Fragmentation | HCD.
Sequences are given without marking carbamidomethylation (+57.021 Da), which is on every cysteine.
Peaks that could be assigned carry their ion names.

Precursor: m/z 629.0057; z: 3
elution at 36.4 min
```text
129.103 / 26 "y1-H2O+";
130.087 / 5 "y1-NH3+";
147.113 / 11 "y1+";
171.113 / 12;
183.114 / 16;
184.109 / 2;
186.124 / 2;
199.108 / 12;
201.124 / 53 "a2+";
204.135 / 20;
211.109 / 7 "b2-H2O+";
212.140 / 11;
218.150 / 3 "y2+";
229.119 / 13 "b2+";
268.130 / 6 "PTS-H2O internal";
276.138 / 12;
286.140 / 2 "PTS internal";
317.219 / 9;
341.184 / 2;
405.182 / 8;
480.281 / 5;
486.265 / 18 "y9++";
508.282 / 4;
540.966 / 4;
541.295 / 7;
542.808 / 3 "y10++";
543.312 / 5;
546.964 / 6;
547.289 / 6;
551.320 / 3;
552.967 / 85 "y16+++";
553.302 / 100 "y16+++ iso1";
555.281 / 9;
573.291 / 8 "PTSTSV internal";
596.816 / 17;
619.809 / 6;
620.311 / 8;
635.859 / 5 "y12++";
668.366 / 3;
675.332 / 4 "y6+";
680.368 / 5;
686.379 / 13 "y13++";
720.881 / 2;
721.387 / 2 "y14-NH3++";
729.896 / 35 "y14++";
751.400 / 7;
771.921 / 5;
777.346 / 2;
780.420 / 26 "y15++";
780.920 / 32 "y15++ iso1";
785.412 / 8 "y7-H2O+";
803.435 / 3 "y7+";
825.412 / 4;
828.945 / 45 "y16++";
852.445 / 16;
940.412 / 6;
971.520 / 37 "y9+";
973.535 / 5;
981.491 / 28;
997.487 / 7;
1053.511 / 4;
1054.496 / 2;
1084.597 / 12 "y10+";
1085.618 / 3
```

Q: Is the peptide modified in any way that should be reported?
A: No.

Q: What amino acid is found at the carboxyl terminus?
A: Lysine (K).

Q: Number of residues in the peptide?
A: Residues: 18.

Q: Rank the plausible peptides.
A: EVPTSTSVLPAKQEEAAK
Posterior probability: 99%
Competing matches: none found